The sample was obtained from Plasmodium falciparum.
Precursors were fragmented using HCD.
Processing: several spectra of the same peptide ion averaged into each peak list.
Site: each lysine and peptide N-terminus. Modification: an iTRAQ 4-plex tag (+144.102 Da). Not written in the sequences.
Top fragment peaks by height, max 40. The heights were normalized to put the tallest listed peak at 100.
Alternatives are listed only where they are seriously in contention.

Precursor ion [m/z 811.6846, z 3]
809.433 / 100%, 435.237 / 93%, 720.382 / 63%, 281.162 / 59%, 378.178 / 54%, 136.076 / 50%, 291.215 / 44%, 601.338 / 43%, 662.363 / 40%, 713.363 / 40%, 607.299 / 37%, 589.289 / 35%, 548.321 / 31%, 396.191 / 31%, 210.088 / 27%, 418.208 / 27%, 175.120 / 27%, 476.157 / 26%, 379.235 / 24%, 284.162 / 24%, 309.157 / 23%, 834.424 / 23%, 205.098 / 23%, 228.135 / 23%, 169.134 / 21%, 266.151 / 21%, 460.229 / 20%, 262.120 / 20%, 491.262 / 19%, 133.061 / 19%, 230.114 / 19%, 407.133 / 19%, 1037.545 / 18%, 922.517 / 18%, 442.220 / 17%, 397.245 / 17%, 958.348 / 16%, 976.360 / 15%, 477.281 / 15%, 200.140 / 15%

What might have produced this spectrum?
- NNSFLNS[Phospho]NNS[Phospho]DIFNLPYR (confidence 99%)

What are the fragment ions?
136.076 is imm(Y) | 175.120 is y1 | 200.140 is internal LN-28 | 228.135 is internal LN | 262.120 is internal FN | 266.151 is y4-17^2+ | 418.208 is y3-17 | 435.237 is y3 | 442.220 is b3-18 | 460.229 is b3 | 548.321 is y4 | 589.289 is b4-18 | 607.299 is b4 | 662.363 is y5 | 720.382 is b5 | 809.433 is y6 | 834.424 is b6 | 922.517 is y7 | 1037.545 is y8